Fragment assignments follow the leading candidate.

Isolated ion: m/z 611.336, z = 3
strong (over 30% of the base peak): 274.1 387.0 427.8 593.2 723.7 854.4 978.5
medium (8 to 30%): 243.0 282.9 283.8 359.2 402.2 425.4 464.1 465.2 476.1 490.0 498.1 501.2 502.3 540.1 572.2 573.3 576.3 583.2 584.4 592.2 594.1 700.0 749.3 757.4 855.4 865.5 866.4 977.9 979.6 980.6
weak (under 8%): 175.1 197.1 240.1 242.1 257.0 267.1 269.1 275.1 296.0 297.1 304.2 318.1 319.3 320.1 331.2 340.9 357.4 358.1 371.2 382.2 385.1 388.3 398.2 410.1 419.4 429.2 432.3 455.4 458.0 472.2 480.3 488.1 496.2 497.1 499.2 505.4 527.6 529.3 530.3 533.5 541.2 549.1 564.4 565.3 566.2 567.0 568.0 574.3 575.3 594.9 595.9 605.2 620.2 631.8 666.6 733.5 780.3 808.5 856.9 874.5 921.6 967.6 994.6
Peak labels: 175.1 (y1); 274.1 (b3); 385.1 (y3-NH3); 387.0 (b4); 402.2 (y3); 427.8 (y8++); 490.0 (b9++); 501.2 (y4); 572.2 (y5); 723.7 (y13++); 757.4 (y7); 854.4 (y8); 855.4 (y8 M+1); 978.5 (b9); 979.6 (b9 M+1)
Leading candidate: SGEIPMHLLPGQAVNLR [almost certain]
Modified residues: none | Elemental formula: C80H134N24O23S | Matched intensity: 42% | Backbone bonds with an ion: 8 of 16 | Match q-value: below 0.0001 | From protein: Tetraacyldisaccharide 4'-kinase (lpxK, Q8XDH0) | Measured neutral mass: 1830.986 Da

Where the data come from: This one is from Escherichia coli. Sample details: material: cells. The digesting enzyme was trypsin. Measured on LTQ Orbitrap Elite (CID). Fragment tolerance: 0.5 m/z.